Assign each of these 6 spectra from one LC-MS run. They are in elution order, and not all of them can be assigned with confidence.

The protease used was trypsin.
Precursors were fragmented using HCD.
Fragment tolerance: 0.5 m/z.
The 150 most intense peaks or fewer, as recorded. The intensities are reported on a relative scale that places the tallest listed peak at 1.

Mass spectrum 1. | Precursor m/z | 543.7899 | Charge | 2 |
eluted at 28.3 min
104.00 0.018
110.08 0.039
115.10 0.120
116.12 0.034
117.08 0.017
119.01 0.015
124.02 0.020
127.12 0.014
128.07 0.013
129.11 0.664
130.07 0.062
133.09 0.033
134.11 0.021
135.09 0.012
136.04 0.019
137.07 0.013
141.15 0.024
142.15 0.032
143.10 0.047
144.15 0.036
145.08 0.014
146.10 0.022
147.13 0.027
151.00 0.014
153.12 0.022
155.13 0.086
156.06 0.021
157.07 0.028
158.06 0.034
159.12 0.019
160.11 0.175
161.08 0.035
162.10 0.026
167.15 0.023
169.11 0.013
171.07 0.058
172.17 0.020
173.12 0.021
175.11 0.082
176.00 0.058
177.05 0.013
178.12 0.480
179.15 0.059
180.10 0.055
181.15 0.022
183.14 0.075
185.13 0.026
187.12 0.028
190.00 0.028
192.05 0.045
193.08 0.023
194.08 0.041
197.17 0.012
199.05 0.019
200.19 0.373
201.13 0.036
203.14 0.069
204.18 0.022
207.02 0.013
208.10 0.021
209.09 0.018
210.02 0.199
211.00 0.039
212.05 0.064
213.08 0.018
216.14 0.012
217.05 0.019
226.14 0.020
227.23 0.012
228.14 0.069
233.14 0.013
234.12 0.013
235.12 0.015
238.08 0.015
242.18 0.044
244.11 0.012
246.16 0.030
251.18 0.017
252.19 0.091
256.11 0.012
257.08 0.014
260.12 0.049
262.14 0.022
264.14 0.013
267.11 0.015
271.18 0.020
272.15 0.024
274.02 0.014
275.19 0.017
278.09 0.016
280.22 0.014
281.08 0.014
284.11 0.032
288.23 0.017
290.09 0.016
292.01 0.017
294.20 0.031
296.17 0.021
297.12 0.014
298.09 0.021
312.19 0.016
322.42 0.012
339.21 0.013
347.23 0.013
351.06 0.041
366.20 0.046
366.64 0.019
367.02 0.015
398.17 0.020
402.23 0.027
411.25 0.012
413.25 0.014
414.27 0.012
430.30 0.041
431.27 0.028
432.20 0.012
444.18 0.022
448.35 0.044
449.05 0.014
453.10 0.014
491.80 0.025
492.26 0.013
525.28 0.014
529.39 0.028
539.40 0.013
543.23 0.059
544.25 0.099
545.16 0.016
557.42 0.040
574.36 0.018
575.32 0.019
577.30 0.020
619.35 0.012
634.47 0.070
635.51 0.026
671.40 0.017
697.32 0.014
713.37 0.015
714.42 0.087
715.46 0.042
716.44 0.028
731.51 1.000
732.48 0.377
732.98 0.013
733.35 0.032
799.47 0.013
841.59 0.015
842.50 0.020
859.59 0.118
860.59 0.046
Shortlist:
1. NLKPGEC[+57.0215]LR | confident, 99%
Matched intensity: 35% | Residues the ladder does not order: N1-L2, C7-L8
Marked peaks: 175.11 [y1], 200.19 [a2], 210.02 [b2-H2O], 228.14 [b2], 448.35 [y3], 577.30 [y4], 634.47 [y5], 635.51 [y5 M+1], 714.42 [y6-NH3], 715.46 [y6-NH3 M+1], 731.51 [y6], 732.48 [y6 M+1], 859.59 [y7], 860.59 [y7 M+1]

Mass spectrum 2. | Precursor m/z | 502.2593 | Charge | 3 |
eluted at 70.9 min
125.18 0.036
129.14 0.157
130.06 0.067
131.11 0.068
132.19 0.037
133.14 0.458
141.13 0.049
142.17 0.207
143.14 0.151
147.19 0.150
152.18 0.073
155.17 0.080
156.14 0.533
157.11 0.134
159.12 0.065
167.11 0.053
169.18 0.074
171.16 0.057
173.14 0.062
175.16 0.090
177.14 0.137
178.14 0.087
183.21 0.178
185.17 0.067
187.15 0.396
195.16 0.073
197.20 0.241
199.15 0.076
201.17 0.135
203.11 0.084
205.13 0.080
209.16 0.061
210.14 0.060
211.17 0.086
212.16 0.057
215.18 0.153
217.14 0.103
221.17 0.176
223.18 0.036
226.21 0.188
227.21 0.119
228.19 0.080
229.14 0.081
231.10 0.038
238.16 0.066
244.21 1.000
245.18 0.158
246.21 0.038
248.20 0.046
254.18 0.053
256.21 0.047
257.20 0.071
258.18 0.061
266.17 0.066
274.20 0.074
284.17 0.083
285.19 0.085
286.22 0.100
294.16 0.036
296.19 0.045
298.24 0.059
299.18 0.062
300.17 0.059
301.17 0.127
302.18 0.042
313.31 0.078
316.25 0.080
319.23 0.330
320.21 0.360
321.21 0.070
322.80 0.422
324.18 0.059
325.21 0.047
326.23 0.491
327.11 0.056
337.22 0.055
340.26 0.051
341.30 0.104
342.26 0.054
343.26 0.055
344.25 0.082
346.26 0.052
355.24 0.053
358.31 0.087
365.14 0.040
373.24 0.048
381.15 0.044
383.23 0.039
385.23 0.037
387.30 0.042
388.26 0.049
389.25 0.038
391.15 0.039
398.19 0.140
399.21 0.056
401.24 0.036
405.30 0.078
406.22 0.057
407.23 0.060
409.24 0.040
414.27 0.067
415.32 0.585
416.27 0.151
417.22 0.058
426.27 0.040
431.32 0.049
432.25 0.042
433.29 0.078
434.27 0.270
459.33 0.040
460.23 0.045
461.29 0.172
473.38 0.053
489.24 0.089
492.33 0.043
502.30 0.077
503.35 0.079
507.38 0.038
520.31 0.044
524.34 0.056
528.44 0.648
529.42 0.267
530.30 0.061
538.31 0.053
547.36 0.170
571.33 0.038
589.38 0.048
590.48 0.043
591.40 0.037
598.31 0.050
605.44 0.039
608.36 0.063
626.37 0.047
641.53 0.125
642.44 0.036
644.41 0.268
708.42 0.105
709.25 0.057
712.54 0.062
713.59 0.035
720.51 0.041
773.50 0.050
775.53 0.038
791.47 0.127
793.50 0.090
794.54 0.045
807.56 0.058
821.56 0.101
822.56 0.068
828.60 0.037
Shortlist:
1. FGDLSSADAILGNPK | confident, 99%
Matched intensity: 30% | Residues the ladder does not order: F1-G2, S6-D8
Marked peaks: 129.14 [y1-H2O], 147.19 [y1], 177.14 [a2], 187.15 [b2-H2O], 205.13 [b2], 226.21 [y2-H2O], 244.21 [y2], 320.21 [b3], 341.30 [y3-NH3], 358.31 [y3], 415.32 [y4], 416.27 [y4 M+1], 433.29 [b4], 489.24 [b10 2+], 520.31 [b5], 528.44 [y5], 529.42 [y5 M+1], 641.53 [y6], 642.44 [y6 M+1], 712.54 [y7], 713.59 [y7 M+1], 793.50 [b8], 794.54 [b8 M+1]

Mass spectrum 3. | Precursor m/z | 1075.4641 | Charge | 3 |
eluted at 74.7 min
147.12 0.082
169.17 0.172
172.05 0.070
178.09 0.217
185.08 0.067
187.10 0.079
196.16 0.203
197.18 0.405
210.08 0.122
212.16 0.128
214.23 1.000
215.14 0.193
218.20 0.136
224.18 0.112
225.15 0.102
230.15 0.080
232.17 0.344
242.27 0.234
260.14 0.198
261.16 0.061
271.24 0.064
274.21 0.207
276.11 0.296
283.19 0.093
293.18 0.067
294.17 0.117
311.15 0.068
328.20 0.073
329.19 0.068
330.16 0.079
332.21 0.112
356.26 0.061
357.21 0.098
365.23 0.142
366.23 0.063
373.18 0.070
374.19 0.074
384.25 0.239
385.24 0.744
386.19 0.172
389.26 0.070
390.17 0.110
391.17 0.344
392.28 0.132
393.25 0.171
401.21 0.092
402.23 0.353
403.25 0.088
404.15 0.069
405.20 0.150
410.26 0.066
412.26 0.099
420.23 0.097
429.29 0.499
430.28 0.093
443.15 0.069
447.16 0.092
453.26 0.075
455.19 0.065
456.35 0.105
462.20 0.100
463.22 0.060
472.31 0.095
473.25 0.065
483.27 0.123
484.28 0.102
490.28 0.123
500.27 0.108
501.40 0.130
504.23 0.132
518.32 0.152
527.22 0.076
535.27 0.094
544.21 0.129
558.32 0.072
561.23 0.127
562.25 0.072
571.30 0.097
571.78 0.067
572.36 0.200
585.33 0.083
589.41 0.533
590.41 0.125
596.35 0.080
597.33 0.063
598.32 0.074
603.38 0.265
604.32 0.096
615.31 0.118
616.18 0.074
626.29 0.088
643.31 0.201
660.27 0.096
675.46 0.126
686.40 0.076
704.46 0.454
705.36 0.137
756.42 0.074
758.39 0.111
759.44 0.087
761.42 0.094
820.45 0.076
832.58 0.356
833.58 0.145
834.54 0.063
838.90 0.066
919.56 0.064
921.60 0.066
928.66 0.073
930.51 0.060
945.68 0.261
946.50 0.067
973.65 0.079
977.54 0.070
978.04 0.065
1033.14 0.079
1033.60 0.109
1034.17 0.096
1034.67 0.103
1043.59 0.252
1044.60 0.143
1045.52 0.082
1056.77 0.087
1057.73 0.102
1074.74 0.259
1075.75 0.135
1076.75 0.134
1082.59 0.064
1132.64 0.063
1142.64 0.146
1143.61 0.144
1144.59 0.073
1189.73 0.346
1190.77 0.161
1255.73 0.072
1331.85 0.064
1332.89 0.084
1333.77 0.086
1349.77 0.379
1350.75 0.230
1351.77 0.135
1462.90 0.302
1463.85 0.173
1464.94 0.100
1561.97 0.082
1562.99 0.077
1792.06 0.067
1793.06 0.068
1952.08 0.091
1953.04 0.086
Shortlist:
1. QIC[+57.0215]VC[+57.0215]DNGNVLC[+57.0215]DDVIC[+57.0215]DELKDC[+57.0215]PNAK | confident, 99%
Matched intensity: 43% | Residues the ladder does not order: Q1-I2, C5-N9, V10-L11, D18-E19, A26-K27
Marked peaks: 214.23 [a2], 218.20 [y2], 242.27 [b2], 332.21 [y3], 384.25 [b3-H2O], 385.24 [b3-NH3], 386.19 [b3-NH3 M+1], 402.23 [b3], 403.25 [b3 M+1], 429.29 [y4], 430.28 [y4 M+1], 501.40 [b4], 589.41 [y5], 590.41 [y5 M+1], 675.46 [y11 2+], 686.40 [y6-H2O], 704.46 [y6], 705.36 [y6 M+1], 758.39 [b6-H2O], 832.58 [y7], 833.58 [y7 M+1], 919.56 [a8], 928.66 [y8-NH3], 930.51 [b8-NH3], 945.68 [y8], 946.50 [y8 M+1], 1043.59 [b9-H2O], 1082.59 [y18 2+], 1142.64 [b10-H2O], 1189.73 [y10], 1190.77 [y10 M+1], 1255.73 [b11-H2O], 1349.77 [y11], 1350.75 [y11 M+1], 1462.90 [y12], 1463.85 [y12 M+1], 1561.97 [y13], 1562.99 [y13 M+1], 1792.06 [y15], 1793.06 [y15 M+1], 1952.08 [y16], 1953.04 [y16 M+1]

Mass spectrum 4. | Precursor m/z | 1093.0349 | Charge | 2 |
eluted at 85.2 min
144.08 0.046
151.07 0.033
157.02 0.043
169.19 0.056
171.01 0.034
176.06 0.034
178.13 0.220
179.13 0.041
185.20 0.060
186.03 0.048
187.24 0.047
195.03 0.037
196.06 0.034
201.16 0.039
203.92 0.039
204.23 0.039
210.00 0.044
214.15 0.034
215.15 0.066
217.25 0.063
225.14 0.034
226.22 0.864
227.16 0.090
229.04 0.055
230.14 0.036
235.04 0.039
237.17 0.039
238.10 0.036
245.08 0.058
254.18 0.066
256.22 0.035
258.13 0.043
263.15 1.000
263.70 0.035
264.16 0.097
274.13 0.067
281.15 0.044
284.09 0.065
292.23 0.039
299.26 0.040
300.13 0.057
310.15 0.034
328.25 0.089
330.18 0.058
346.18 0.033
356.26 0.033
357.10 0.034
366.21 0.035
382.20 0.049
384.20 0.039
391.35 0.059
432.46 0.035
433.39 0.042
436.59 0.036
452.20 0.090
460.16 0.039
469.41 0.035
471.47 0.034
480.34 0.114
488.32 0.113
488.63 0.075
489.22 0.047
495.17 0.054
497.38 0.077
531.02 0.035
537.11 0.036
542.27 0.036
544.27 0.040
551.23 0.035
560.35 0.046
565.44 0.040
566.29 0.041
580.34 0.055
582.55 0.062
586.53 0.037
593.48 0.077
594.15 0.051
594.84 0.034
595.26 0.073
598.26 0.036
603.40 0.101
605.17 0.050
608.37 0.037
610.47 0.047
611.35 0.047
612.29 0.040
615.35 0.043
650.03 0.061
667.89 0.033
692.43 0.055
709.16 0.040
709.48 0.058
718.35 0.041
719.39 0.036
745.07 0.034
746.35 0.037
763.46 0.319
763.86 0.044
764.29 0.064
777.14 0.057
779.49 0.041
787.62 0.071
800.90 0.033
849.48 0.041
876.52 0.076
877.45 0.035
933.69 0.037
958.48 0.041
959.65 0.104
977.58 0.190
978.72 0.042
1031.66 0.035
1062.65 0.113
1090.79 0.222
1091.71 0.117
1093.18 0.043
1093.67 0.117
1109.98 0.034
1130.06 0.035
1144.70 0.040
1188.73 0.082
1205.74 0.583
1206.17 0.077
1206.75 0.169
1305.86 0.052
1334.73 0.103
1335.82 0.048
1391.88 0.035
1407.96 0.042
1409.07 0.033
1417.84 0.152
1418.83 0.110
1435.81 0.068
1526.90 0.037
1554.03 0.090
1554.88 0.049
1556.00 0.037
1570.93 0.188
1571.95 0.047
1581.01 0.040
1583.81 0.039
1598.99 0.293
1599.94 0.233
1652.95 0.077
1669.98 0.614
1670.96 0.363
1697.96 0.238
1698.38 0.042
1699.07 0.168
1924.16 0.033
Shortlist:
1. RPC[+57.0215]FSDLTLDETYVPKPF | confident, 99%
Matched intensity: 48% | Residues the ladder does not order: R1-P2, C3-D6, P17-F18
Marked peaks: 226.22 [a2], 237.17 [b2-NH3], 254.18 [b2], 263.15 [y2], 391.35 [y3], 471.47 [y4-NH3], 488.32 [y4], 544.27 [b4-NH3], 603.40 [b10 2+], 746.35 [b6-NH3], 763.46 [b6], 876.52 [b7], 877.45 [b7 M+1], 959.65 [b8-H2O], 977.58 [b8], 978.72 [b8 M+1], 1062.65 [a9], 1090.79 [b9], 1091.71 [b9 M+1], 1188.73 [b10-NH3], 1205.74 [b10], 1334.73 [b11], 1335.82 [b11 M+1], 1417.84 [b12-H2O], 1435.81 [b12], 1570.93 [a13], 1598.99 [b13], 1599.94 [b13 M+1], 1669.98 [a14], 1697.96 [b14]

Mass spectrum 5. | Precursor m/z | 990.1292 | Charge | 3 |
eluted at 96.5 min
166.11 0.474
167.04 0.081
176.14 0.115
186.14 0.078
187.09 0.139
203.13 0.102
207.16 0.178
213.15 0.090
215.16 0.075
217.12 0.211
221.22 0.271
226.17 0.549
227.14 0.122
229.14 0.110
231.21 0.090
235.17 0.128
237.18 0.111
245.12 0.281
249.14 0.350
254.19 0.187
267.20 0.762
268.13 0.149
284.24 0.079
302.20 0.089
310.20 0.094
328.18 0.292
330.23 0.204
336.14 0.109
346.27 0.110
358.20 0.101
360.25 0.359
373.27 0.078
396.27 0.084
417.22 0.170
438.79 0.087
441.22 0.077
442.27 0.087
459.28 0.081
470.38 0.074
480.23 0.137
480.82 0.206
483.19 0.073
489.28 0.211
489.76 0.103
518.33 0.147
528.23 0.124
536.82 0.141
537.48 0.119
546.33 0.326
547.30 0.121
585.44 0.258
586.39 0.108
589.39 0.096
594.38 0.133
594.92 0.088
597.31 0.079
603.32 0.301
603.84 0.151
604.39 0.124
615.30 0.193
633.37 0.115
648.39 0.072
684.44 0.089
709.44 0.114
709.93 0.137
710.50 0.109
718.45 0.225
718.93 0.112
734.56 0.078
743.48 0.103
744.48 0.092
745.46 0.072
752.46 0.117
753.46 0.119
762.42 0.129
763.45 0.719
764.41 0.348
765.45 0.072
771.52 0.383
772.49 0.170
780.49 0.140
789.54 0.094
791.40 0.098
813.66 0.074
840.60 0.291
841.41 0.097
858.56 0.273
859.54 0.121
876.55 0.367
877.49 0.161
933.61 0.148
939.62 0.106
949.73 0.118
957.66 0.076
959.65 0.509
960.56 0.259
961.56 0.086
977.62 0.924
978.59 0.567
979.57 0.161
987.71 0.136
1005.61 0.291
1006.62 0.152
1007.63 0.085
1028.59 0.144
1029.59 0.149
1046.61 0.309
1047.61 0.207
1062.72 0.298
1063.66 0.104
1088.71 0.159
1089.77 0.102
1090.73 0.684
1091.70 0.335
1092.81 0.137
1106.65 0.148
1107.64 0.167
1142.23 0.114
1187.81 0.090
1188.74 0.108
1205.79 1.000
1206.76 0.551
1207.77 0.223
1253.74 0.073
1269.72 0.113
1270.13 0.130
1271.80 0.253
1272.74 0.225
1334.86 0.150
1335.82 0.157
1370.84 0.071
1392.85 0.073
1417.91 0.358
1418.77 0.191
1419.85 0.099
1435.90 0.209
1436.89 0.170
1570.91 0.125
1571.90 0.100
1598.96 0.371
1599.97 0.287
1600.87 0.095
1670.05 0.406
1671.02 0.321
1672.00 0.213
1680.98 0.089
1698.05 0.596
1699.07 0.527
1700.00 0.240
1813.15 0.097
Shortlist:
1. RPC[+57.0215]FSDLTLDETYVPKPFDGESFTF | confident, 99%
Matched intensity: 45% | Residues the ladder does not order: R1-P2, C3-S5, P15-K16, P17-F23
Marked peaks: 166.11 [y1], 226.17 [a2], 254.19 [b2], 267.20 [y2], 396.27 [b3-H2O or y3-H2O], 483.19 [y4-H2O], 603.32 [b10 2+], 648.39 [b5], 718.45 [b12 2+], 763.45 [b6], 764.41 [b6 M+1], 858.56 [b7-H2O], 859.54 [b7-H2O M+1], 876.55 [b7], 877.49 [b7 M+1], 959.65 [b8-H2O], 960.56 [b8-H2O M+1], 977.62 [b8], 978.59 [b8 M+1], 1028.59 [y9-H2O], 1046.61 [y9], 1047.61 [y9 M+1], 1090.73 [b9], 1091.70 [b9 M+1], 1205.79 [b10], 1206.76 [b10 M+1], 1253.74 [y11-H2O], 1271.80 [y11], 1272.74 [y11 M+1], 1334.86 [b11], 1335.82 [b11 M+1], 1370.84 [y12], 1435.90 [b12], 1436.89 [b12 M+1], 1598.96 [b13], 1599.97 [b13 M+1], 1698.05 [b14], 1699.07 [b14 M+1]

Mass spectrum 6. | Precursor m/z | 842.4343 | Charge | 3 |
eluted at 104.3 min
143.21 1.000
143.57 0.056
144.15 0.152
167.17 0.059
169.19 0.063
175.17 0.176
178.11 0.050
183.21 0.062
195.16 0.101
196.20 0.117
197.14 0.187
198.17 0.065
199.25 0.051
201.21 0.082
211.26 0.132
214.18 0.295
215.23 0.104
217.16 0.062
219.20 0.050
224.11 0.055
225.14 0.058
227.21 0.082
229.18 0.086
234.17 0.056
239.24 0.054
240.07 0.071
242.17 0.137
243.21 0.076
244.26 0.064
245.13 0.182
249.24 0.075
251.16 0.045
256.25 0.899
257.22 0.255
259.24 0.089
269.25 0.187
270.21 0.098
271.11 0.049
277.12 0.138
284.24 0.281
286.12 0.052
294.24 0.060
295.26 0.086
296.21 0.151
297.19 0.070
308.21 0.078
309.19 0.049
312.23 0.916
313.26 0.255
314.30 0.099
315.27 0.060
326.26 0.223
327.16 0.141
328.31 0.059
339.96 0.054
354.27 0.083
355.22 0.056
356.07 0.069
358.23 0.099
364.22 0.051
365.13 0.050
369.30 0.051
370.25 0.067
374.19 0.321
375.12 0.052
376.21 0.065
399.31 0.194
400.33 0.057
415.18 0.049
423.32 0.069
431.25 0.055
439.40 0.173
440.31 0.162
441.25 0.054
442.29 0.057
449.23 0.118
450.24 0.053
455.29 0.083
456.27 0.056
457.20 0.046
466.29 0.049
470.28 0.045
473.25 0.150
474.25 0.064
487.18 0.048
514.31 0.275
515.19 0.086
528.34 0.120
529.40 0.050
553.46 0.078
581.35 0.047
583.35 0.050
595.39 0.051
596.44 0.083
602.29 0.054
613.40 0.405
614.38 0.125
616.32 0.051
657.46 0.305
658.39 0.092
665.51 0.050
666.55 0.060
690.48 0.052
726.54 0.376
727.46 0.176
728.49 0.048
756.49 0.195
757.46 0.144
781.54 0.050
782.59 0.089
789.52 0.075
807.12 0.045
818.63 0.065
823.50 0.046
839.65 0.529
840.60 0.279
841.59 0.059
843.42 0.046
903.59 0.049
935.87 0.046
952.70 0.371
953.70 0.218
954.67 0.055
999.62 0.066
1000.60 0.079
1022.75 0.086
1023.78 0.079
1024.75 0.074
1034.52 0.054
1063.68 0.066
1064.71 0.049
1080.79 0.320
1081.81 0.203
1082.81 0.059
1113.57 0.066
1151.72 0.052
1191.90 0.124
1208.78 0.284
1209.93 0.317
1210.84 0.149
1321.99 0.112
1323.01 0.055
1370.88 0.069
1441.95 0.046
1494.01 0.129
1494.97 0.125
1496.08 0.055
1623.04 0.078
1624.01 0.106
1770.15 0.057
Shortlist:
1. [+57.0215]-ILDEEVFEGDIQQLLLVSDHR | likely, 70%
Marked peaks: 143.21 [a1], 175.17 [y1], 214.18 [y3 2+], 256.25 [a2], 284.24 [b2], 294.24 [y2-H2O], 295.26 [y2-NH3], 312.23 [y2], 399.31 [b3], 400.33 [b3 M+1], 514.31 [y4], 515.19 [y4 M+1], 528.34 [b4], 529.40 [b4 M+1], 595.39 [y5-H2O], 613.40 [y5], 614.38 [y5 M+1], 657.46 [b5], 658.39 [b5 M+1], 726.54 [y6], 727.46 [y6 M+1], 756.49 [b6], 839.65 [y7], 840.60 [y7 M+1], 903.59 [b7], 952.70 [y8], 953.70 [y8 M+1], 999.62 [y17 2+], 1063.68 [y9-NH3], 1064.71 [y9-NH3 M+1], 1080.79 [y9], 1081.81 [y9 M+1], 1208.78 [y10], 1321.99 [y11], 1323.01 [y11 M+1], 1494.01 [y13], 1494.97 [y13 M+1], 1623.04 [y14], 1770.15 [y15]